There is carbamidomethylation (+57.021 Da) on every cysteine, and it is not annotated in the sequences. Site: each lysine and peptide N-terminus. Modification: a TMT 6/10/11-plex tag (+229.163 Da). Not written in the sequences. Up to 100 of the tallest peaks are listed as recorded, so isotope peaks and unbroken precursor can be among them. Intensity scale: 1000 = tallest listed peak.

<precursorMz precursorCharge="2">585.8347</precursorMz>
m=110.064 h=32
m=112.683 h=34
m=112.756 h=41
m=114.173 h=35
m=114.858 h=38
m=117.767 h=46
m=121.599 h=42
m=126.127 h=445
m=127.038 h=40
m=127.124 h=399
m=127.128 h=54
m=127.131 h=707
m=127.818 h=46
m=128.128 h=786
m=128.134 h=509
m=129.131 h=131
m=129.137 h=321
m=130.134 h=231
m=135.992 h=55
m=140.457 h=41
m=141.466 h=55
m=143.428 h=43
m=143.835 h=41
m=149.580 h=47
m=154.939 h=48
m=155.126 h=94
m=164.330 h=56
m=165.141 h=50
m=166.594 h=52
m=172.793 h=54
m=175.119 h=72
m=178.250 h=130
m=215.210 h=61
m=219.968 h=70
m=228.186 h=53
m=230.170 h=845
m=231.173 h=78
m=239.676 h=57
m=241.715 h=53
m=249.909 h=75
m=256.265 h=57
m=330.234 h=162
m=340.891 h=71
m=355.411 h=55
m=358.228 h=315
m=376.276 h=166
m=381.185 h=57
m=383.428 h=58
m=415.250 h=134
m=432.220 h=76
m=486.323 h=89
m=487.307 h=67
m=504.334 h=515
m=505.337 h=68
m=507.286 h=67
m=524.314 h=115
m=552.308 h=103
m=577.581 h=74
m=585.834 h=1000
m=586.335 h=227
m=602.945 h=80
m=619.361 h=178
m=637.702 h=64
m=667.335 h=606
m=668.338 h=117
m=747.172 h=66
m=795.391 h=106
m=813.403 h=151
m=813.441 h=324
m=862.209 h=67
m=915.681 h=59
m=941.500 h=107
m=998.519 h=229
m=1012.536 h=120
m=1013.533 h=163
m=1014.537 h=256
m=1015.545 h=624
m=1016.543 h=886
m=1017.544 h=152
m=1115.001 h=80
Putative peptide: AGGHDAGK
P(correct): 0.98
Other contenders: nothing close
Modified residues: only the fixed ones; Chemical formula: C44[13C]8H85N13[15N]2O15; Mass error: -0.9 ppm; Intensity explained: 63%; Bond coverage: 5 of 7; Precursor neutral mass: 1169.655 Da
Peak assignments:
| m/z | ion |
|---|---|
| 126.127 | tag reporter |
| 127.124 | tag reporter |
| 127.128 | tag reporter |
| 127.131 | tag reporter |
| 128.128 | tag reporter |
| 128.134 | tag reporter |
| 129.131 | tag reporter |
| 129.137 | tag reporter |
| 130.134 | tag reporter |
| 230.170 | whole tag |
| 231.173 | whole tag 13C |
| 330.234 | a2 |
| 358.228 | b2 |
| 376.276 | y1 |
| 415.250 | b3 |
| 486.323 | y3-H2O |
| 487.307 | y3-NH3 |
| 504.334 | y3 |
| 505.337 | y3 13C |
| 524.314 | a4 |
| 552.308 | b4 |
| 585.834 | precursor(2+) |
| 586.335 | precursor(2+) 13C |
| 619.361 | y4 |
| 667.335 | b5 |
| 668.338 | b5 13C |
| 795.391 | b7 |
| 813.441 | y6 |

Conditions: Organisms in this study: Homo sapiens and Bos taurus. Recorded for this sample: strain: MM.1S; material: cells. The digesting enzyme was trypsin. How were the spectra acquired? On Orbitrap Fusion Lumos, using HCD.